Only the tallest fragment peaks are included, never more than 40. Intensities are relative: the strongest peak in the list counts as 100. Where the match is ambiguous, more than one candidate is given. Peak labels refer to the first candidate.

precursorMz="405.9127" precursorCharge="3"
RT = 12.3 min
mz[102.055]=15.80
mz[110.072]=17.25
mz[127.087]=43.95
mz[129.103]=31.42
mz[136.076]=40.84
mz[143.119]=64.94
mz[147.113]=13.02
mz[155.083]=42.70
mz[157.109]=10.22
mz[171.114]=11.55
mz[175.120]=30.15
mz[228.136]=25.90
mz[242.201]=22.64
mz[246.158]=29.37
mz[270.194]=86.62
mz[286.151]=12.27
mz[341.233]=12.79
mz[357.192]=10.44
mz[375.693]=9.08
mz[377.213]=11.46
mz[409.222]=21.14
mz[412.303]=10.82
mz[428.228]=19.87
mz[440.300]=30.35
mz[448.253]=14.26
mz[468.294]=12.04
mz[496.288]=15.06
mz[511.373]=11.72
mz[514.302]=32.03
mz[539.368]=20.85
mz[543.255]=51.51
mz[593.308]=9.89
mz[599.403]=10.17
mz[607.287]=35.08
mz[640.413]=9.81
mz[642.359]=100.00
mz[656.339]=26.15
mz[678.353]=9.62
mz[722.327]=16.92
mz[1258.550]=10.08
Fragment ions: b2 (270.194) | b2-NH3(2+) (127.087) | b4 (440.300) | y1 (175.120) | a2 (242.201) | b5 (539.368) | y4 (448.253) | b3 (341.233) | a5 (511.373) | y3 (377.213) | a4 (412.303) | y1-H2O (157.109) | b6 (640.413)
Matches:
  RIAVVTQATTR - secure, 99%
Mass error: +5.5 ppm
Protein: ABC1 family protein MCP2 (MCP2, Q06567)
Position in protein: 68-78
Taxon: Saccharomyces cerevisiae

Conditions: Source organism: Saccharomyces cerevisiae. The sample: material: mitochondria; genotype: wild type; method: Orbitrap Exploris 480, DDA positive mode. Proteolysis: trypsin. Fragmentation technique: HCD.